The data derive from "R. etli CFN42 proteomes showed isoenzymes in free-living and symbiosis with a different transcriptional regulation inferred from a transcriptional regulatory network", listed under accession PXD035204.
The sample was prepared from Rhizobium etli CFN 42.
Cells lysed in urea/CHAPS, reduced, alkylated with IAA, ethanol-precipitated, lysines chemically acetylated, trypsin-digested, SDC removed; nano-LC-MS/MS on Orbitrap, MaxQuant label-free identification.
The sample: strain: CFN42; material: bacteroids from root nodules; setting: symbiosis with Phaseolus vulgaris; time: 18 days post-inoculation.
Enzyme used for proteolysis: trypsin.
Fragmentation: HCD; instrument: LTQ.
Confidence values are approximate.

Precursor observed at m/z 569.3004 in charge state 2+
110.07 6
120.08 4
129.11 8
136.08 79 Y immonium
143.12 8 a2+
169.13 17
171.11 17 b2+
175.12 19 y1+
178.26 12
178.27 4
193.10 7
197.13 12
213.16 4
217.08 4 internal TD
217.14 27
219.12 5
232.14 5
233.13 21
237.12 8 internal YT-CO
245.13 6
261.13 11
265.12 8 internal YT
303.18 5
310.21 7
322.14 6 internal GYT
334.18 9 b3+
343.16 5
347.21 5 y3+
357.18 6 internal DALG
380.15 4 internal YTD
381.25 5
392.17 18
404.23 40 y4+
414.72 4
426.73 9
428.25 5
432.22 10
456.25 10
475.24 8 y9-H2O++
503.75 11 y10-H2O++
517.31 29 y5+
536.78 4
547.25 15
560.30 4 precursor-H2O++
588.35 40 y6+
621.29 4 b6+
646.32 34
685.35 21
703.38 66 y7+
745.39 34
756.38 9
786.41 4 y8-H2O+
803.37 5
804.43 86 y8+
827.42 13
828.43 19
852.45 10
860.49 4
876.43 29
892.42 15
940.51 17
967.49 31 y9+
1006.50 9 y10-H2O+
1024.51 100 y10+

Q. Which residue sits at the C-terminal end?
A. Arginine, symbol R.

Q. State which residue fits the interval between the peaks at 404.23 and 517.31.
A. The difference is 113.08, which corresponds to leucine or isoleucine (L/I), residue mass 113.08.

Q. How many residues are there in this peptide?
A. 11 residues long.

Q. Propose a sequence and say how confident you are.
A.
1. IGYTDALGTAR, high, 99%
Probably co-isolated: M[+15.9949]IMVVDEAGR, 2+, precursor 568.78. Ions: y2+ 232.14, b2+ 261.13, y3+ 303.18, b3+ 392.17, y4+ 432.22, y5+ 547.25, y6+ 646.32, y7+ 745.39, y8+ 876.43